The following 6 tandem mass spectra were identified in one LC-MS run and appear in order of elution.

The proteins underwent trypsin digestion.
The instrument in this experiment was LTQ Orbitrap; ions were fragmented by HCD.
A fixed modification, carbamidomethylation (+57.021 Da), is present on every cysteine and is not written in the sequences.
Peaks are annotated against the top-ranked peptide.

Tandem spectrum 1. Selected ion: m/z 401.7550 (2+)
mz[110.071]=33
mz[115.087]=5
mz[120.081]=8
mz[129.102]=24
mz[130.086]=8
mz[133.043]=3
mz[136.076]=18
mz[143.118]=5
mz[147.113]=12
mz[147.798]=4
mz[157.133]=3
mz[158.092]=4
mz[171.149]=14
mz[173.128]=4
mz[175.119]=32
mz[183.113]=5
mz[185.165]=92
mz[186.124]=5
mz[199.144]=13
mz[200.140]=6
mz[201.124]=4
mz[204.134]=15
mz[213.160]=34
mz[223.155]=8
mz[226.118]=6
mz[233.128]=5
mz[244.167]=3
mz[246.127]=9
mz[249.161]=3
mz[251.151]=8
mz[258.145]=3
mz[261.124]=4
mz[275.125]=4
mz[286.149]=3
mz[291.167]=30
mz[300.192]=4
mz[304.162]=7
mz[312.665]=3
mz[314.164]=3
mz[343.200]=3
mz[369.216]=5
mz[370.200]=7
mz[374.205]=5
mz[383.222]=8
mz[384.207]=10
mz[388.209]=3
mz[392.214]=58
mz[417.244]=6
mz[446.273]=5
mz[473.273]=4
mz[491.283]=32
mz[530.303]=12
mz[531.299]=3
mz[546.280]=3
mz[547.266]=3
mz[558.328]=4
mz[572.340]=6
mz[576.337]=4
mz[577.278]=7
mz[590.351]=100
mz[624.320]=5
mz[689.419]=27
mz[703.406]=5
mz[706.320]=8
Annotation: [(590.351, "y6+"), (185.165, "a2+"), (392.214, "y4+"), (213.160, "b2+"), (491.283, "y5+"), (291.167, "y3+"), (689.419, "y7+"), (129.102, "y1-H2O+"), (204.134, "y2+"), (171.149, "internal VV-CO"), (199.144, "internal VV"), (147.113, "y1+"), (130.086, "y1-NH3+"), (572.340, "y6-H2O+"), (186.124, "y2-H2O+"), (374.205, "y4-H2O+"), (183.113, "internal VT-H2O"), (201.124, "internal VT"), (173.128, "internal VT-CO"), (300.192, "internal VVT"), (473.273, "y5-H2O+")]
Peptide: IVVVTSGK
Conf.: 99%
Other possibilities: none in contention
Mods: none
Theoretical neutral mass: 801.4960 Da

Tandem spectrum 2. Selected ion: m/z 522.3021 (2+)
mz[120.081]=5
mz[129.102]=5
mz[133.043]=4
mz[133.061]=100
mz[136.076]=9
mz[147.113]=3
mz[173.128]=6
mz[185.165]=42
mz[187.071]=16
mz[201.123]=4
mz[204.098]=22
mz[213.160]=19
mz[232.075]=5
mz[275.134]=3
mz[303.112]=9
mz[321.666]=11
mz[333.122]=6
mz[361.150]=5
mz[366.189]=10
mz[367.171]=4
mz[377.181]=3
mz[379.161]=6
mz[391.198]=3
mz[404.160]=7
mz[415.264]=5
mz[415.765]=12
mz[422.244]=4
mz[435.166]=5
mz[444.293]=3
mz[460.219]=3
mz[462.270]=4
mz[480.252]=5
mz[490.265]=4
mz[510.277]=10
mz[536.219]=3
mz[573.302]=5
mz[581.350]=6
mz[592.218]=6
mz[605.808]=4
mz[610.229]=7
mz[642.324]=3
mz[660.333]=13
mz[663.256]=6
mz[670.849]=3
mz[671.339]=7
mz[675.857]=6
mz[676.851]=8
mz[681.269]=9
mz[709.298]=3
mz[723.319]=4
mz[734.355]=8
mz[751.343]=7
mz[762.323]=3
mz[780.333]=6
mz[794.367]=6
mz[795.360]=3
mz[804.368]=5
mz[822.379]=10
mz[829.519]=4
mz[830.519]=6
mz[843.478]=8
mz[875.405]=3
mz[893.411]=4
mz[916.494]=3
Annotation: [(136.076, "Y immonium"), (843.478, "y7+"), (173.128, "a2+"), (581.350, "y5+"), (201.123, "b2+"), (422.244, "y7++"), (444.293, "y4+")]
Peptide: TVYVHGLVR
Conf.: 85%
Other possibilities: something else [15%]
Mods: none
Theoretical neutral mass: 1042.5924 Da

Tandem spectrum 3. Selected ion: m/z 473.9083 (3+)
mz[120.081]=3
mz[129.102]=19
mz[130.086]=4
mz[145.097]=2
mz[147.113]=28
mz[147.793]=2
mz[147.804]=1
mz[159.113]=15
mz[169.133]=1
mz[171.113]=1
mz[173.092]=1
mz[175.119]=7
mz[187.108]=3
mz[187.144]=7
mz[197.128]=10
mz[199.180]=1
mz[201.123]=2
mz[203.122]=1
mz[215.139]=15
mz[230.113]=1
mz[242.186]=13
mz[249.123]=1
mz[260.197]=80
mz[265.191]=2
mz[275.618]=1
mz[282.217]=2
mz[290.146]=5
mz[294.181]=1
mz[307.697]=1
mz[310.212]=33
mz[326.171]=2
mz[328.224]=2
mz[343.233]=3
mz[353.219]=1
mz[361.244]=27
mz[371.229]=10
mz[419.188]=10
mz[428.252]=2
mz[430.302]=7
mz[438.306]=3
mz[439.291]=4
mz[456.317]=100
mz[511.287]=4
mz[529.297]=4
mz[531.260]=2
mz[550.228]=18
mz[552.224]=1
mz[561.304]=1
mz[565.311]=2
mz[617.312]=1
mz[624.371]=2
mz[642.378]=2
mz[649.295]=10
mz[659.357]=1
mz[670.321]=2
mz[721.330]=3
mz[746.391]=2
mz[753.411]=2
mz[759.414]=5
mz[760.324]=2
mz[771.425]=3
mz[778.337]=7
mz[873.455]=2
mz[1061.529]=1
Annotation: [(159.113, "a2+"), (175.119, "y1+"), (759.414, "y6+"), (187.108, "b2+"), (873.455, "y7+"), (531.260, "y9++"), (1061.529, "y9+"), (617.312, "y11++")]
Peptide: SVTAGMNPMDLKR
Conf.: 90%
Other possibilities: none in contention
Mods: none
Theoretical neutral mass: 1418.7010 Da

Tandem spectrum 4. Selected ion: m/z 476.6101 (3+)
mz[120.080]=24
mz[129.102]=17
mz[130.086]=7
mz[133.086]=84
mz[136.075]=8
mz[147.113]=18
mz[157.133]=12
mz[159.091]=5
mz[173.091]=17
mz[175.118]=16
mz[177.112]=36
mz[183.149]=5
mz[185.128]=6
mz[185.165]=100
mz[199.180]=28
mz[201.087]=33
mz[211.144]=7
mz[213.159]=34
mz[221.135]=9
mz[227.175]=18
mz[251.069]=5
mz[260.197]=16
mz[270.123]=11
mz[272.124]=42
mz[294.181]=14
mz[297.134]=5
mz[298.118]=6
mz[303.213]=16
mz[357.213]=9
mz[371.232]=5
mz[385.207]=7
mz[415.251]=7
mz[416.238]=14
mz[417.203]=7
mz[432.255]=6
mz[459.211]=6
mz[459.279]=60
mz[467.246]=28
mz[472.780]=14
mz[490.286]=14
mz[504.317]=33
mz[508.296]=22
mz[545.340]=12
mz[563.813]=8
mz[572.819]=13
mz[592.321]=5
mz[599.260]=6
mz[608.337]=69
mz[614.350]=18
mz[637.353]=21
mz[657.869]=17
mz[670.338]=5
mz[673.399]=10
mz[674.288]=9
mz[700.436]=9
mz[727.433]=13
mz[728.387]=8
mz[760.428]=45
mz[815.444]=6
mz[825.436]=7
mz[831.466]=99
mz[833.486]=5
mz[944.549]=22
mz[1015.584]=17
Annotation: [(185.165, "a2+"), (831.466, "y7+"), (608.337, "y11++"), (760.428, "y6+"), (272.124, "internal AEA"), (213.159, "b2+"), (201.087, "internal AE"), (944.549, "y8+"), (508.296, "y9++"), (1015.584, "y9+"), (657.869, "y12++"), (173.091, "internal AE-CO"), (175.118, "y1+"), (303.213, "y2+"), (472.780, "y8++"), (416.238, "y7++"), (572.819, "y10++"), (545.340, "y4+"), (157.133, "internal AI-CO"), (673.399, "y5+"), (563.813, "y10-H2O++"), (385.207, "internal AEAI"), (185.128, "internal AI"), (432.255, "y3+")]
Peptide: LVAEAIASQLEKR
Conf.: 99%
Other possibilities: none in contention
Mods: none
Theoretical neutral mass: 1426.8144 Da

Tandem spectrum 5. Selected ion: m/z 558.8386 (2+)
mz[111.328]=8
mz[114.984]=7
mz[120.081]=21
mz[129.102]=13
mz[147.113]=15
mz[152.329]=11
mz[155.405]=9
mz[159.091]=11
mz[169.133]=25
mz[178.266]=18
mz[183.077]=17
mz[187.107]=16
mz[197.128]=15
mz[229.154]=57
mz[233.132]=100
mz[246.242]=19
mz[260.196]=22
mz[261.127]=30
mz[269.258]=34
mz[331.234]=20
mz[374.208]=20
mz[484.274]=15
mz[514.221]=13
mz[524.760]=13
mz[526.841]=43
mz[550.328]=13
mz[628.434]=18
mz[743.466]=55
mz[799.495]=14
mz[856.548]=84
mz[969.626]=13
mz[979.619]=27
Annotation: [(233.132, "a2+"), (856.548, "y8+"), (743.466, "y7+"), (526.841, "p-CH4SO++"), (261.127, "b2+"), (260.196, "y2+"), (374.208, "b3+"), (331.234, "y3+"), (628.434, "y6+"), (197.128, "b2-CH4SO+"), (147.113, "y1+"), (129.102, "y1-H2O+"), (550.328, "p-NH3++"), (969.626, "y9+")]
Peptide: M[Oxidation]LLDALLALK
Conf.: 99%
Other possibilities: none in contention
Mods: oxidation on M1
Theoretical neutral mass: 1115.6624 Da

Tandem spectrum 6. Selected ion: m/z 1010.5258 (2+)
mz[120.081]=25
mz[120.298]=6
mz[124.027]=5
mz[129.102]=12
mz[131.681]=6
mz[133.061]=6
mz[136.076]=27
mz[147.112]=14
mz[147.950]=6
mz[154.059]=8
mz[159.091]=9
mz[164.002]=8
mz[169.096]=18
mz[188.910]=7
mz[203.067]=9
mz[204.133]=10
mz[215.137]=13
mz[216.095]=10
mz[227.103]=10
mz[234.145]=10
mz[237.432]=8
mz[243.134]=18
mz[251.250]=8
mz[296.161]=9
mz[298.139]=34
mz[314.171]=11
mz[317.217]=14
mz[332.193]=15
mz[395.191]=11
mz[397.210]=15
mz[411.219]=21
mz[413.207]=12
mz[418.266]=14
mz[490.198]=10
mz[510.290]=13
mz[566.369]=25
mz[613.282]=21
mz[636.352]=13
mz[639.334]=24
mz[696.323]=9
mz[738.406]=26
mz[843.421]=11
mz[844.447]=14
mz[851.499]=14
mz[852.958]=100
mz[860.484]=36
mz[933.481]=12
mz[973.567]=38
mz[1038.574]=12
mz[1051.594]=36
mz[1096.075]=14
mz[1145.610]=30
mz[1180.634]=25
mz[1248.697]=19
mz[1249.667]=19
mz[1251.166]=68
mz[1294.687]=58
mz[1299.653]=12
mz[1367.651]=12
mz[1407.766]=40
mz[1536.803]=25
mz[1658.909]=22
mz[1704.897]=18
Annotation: [(852.958, "y15++"), (1294.687, "y11+"), (1407.766, "y12+"), (1051.594, "y9+"), (298.139, "b3-H2O+"), (136.076, "Y immonium"), (738.406, "y6+"), (1536.803, "y13+"), (1180.634, "y10+"), (639.334, "y5+"), (613.282, "b6+"), (243.134, "internal EI"), (169.096, "internal PA"), (1704.897, "y15+"), (397.210, "y3+"), (844.447, "y15-NH3++"), (147.112, "y1+"), (851.499, "y7+"), (215.137, "internal EI-CO"), (510.290, "y4+"), (413.207, "b4+"), (129.102, "y1-H2O+"), (395.191, "b4-H2O+"), (314.171, "internal AEI"), (234.145, "y2+"), (296.161, "internal AEI-H2O"), (203.067, "b2+")]
Peptide: SDLPAEINESLIVELYSK
Conf.: 99%
Other possibilities: none in contention
Mods: none
Theoretical neutral mass: 2019.0412 Da